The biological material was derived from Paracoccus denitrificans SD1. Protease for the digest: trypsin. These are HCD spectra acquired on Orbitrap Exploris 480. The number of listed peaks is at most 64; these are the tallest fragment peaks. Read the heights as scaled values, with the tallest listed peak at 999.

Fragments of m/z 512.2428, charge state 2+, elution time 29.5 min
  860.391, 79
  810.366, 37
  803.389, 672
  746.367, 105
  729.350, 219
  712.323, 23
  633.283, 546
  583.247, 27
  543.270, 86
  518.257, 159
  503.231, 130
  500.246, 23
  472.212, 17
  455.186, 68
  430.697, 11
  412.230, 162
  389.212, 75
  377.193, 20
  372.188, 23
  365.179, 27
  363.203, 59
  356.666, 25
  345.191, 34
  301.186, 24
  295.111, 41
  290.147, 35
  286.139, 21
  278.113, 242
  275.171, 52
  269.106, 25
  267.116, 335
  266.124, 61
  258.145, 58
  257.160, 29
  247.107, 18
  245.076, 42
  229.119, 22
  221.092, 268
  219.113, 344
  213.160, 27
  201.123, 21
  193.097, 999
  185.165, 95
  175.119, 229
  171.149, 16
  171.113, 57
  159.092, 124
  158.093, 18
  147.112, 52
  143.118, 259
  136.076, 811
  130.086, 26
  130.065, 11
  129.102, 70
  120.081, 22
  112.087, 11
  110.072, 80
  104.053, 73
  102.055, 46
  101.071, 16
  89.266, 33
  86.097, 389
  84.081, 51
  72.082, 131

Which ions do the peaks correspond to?
175.12 is y1, 290.15 is y2, 518.26 is y4, 633.28 is y5, 746.37 is y6, 278.11 is b2, 158.09 is y1-NH3, 500.25 is y4-H2O, 363.20 is a3, 503.23 is parent-H2O(2+), 86.10 is imm. L/I, 112.09 is imm. R-NH3, 136.08 is imm. Y

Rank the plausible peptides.
NYIDDLDR [high]